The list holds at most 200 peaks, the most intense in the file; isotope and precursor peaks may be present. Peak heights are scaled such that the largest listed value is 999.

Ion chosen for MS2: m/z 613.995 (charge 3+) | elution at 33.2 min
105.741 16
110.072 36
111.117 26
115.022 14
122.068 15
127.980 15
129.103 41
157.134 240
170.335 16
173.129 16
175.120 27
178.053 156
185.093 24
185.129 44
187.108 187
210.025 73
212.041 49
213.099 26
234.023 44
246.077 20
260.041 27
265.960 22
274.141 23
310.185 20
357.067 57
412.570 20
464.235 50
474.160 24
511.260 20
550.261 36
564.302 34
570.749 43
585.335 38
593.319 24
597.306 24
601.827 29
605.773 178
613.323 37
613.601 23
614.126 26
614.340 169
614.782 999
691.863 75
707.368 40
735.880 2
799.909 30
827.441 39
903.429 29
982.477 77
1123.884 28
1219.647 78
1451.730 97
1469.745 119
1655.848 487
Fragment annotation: 110.072 immonium H; 157.134 a2+; 185.129 b2+; 187.108 y2+; 274.141 y3+; 593.319 y10++; 827.441 b15++; 1655.848 y15+
Putative IDs: {"AIGPSQTHTIRIQYSPA": "very likely, 90%"}
PTMs: none | Calculated mass: 1838.9639 Da | Bonds covered: 4 of 16 | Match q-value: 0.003 | Observed mass: 1838.963 Da

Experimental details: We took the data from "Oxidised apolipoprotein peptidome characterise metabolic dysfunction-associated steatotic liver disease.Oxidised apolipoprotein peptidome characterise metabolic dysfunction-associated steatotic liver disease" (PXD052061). Species sampled: Homo sapiens. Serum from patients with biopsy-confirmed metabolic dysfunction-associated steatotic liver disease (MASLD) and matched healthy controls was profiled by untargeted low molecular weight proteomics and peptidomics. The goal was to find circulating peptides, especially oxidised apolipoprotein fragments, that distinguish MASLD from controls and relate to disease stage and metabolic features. Experimental condition: material: serum. The peptides under study were measured in the absence of a protease digestion step. The spectra were recorded on Q Exactive.